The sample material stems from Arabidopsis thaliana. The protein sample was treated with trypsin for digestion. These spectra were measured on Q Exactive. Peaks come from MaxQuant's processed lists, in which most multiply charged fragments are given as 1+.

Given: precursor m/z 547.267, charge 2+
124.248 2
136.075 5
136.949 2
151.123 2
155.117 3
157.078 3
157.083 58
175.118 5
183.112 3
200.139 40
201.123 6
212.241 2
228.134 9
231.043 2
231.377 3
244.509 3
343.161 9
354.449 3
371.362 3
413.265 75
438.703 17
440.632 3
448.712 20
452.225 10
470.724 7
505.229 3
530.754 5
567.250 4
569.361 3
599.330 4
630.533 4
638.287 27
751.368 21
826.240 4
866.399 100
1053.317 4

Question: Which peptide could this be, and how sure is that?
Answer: NIDIADYNR (confidence 0.99)

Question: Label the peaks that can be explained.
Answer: 175.118 = y1; 452.225 = y3; 567.250 = y4; 638.287 = y5; 751.368 = y6; 866.399 = y7; 228.134 = b2; 343.161 = b3; 200.139 = a2; 136.075 = immonium Y

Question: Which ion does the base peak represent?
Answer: The peak at m/z 866.399 is the ion y7, which here means the last 7 residues (DIADYNR), charge 1+.

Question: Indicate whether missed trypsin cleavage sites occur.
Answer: No missed sites.

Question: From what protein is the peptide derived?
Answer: Nuclear-pore anchor (NUA, A4GSN8), residues 1353 to 1361 (other genes whose proteins hold it: 2).

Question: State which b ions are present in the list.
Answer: b2 and b3.